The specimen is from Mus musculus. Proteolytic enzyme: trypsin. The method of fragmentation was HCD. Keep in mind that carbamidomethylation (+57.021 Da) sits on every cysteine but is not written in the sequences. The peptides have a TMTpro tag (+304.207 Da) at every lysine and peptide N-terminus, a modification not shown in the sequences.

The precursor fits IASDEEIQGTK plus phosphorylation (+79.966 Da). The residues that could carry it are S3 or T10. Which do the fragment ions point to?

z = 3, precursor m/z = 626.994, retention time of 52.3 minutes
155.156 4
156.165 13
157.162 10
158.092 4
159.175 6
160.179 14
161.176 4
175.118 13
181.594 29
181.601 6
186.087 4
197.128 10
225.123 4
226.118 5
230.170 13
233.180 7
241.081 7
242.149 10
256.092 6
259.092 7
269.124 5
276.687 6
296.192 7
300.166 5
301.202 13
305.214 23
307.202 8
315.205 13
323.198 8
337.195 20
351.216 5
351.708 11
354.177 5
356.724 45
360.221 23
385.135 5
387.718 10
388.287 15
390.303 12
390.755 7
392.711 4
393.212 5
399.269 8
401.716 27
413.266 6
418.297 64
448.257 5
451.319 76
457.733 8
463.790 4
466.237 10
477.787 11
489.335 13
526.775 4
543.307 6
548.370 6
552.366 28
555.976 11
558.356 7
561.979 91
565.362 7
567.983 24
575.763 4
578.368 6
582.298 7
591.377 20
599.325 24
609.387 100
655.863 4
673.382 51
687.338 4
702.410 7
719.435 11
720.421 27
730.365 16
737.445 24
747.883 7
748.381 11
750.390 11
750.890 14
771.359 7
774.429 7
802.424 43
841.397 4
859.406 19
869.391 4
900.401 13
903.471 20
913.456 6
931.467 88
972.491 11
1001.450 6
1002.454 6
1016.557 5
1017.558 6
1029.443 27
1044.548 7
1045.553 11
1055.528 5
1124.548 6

The peptide is IAS(+79.97)DEEIQGTK; the site is S3. The observation of y2 at 552.366, y3 at 609.387 and b6 at 1029.443 is consistent with S3 and inconsistent with T10.

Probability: 0.99
What each peak is: 158.092 is internal QG-CO, 186.087 is internal QG, 241.081 is internal EE-H2O, 242.149 is internal IQ, 259.092 is internal EE, 276.687 is y2++, 296.192 is y3-H2O++, 305.214 is intact tag, 360.221 is y4-H2O++, 390.303 is a1, 418.297 is b1, 451.319 is y1, 489.335 is b2, 552.366 is y2, 558.356 is b3-H3PO4, 591.377 is y3-H2O, 609.387 is y3, 673.382 is b4-H3PO4, 719.435 is y4-H2O, 720.421 is y4-NH3, 737.445 is y4, 771.359 is b4, 802.424 is b5-H3PO4, 900.401 is b5, 931.467 is b6-H3PO4, 1001.450 is a6, 1002.454 is a6 13C, 1029.443 is b6, 1044.548 is b7-H3PO4